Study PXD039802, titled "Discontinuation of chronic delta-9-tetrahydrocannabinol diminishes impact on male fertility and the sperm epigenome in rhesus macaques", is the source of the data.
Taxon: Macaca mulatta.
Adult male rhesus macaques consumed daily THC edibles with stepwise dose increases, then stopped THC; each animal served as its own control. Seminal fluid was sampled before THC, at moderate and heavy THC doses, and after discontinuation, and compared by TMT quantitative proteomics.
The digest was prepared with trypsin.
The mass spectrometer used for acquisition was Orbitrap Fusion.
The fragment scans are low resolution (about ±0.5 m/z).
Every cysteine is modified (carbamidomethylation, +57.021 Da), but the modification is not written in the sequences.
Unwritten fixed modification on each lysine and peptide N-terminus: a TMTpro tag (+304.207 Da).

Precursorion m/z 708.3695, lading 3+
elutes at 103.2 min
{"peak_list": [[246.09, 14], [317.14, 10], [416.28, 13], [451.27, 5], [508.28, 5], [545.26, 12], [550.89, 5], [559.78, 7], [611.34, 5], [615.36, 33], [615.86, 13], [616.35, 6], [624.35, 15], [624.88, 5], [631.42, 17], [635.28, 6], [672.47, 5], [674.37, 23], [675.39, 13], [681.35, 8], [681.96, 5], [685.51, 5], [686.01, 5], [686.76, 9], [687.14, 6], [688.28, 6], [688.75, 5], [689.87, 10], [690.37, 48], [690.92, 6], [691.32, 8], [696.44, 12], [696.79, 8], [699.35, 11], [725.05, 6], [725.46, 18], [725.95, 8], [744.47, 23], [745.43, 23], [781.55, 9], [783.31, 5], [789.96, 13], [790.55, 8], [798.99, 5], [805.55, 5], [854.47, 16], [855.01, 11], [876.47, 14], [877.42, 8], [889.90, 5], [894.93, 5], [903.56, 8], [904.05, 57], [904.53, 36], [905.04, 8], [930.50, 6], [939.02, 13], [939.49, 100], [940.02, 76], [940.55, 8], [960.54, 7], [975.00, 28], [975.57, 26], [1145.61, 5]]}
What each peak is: 246.09 [y(2)] | 317.14 [y(3)] | 416.28 [y(4)] | 545.26 [y(5)] | 674.37 [y(6)] | 745.43 [y(7)] | 876.47 [y(8)] | 631.42 [b(4)] | 744.47 [b(5)] | 960.54 [b(7)] | 559.78 [b(9)++] | 624.35 [b(10)++] | 689.87 [b(11)++] | 725.46 [b(12)++] | 789.96 [b(13)++] | 854.47 [b(14)++] | 904.05 [b(15)++] | 939.49 [b(16)++] | 975.00 [b(17)++] | 550.89 [b(9)-H2O++] | 615.36 [b(10)-H2O++] | 894.93 [b(15)-H2O++] | 930.50 [b(16)-H2O++] | 877.42 [y(8) M+1]
Top candidate: GVGIISEGTEMAEEVAAR
Reliability: confident
Other possibilities: none
PTMs: only the fixed ones; Molecular formula: C83[13C]7H152N22[15N]2O32S; Monoisotopic mass: 2122.0901 Da; Precursor mass error: -1.6 ppm; Explained intensity: 52%; Protein match: Sodium/potassium-transporting ATPase subunit alpha (EGK_01498, A0A8J8YDU7); Organism: Macaca mulatta; Observed mass: 2122.087 Da; Residues whose order the peaks leave open: G1-I4, S6-E7, G8-T9